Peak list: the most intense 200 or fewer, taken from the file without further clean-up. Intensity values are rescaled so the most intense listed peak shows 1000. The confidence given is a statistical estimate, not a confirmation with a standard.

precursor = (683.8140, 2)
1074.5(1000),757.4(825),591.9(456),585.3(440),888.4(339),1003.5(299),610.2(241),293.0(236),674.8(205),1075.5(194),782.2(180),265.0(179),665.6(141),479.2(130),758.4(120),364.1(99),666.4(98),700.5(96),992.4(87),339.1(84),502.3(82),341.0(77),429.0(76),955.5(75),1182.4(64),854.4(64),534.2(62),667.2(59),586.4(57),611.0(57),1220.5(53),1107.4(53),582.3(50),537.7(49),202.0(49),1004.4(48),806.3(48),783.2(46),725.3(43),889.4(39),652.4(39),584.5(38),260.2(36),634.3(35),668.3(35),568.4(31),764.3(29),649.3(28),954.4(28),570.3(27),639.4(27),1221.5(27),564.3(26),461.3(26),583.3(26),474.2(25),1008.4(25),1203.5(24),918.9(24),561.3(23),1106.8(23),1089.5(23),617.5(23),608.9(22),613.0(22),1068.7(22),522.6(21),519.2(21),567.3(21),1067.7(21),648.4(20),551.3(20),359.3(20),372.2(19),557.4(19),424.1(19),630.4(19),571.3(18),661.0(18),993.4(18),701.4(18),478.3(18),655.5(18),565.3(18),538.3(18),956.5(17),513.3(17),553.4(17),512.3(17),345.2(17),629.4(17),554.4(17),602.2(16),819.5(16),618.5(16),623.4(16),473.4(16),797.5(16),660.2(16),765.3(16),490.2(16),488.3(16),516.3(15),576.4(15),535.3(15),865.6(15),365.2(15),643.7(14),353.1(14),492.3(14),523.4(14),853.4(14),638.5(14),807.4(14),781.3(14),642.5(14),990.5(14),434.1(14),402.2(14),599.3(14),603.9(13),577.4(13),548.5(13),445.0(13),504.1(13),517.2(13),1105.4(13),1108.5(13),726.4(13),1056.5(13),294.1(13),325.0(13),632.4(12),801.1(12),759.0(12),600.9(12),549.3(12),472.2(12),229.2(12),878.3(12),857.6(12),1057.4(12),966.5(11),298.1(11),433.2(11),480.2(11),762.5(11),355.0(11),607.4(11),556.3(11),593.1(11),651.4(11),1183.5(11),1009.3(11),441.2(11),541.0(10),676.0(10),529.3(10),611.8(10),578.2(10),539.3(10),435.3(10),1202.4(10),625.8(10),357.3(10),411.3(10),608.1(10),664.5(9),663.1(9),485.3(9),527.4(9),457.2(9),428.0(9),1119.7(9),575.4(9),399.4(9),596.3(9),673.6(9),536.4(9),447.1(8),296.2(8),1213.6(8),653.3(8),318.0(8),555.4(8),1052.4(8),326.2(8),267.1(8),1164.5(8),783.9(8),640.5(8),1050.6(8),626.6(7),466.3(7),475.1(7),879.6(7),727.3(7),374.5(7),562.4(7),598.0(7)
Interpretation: YEAN(deam)MGDPEVLK
Posterior probability: 0.99
Theoretical neutral mass: 1365.6122 Da
Precursor mass error: +0.9 ppm
Precursor neutral mass: 1365.613 Da
Order taken from the database: Y1-E2, P8-E9
Fragment annotation: 260.2 = y2+, 585.3 = y5+, 700.5 = y6+, 757.4 = y7+, 888.4 = y8+, 1003.5 = y9+, 502.3 = y9++, 1074.5 = y10+, 537.7 = y10++, 293.0 = b2+, 364.1 = b3+, 479.2 = b4+, 610.2 = b5+, 667.2 = b6+, 782.2 = b7+, 1008.4 = b9+, 1107.4 = b10+, 1220.5 = b11+, 567.3 = y5-H2O+, 568.4 = y5-NH3+, 461.3 = b4-H2O+, 649.3 = b6-H2O+, 764.3 = b7-H2O+, 265.0 = a2+, 674.8 = prec-H2O++, 365.2 = b3+ isotope, 480.2 = b4+ isotope, 586.4 = y5+ isotope, 611.0 = b5+ isotope, 701.4 = y6+ isotope, 758.4 = y7+ isotope, 765.3 = b7-H2O+ isotope, 783.2 = b7+ isotope, 889.4 = y8+ isotope, 1004.4 = y9+ isotope, 1009.3 = b9+ isotope, 1075.5 = y10+ isotope, 1108.5 = b10+ isotope, 1221.5 = b11+ isotope

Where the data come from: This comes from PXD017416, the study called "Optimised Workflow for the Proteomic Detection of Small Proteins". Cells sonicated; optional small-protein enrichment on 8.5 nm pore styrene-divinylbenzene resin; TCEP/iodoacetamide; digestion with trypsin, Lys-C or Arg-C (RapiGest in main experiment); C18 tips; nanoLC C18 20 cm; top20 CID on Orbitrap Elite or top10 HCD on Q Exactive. Conditions of this sample: organism: Bacillus subtilis; strain: 168 trp+; material: cells; extract: Arg-C digest; method: LTQ Orbitrap Elite, CID. The proteins had been digested by trypsin. Fragmented by CID. Fragment masses are of low resolution, good to about 0.5 m/z.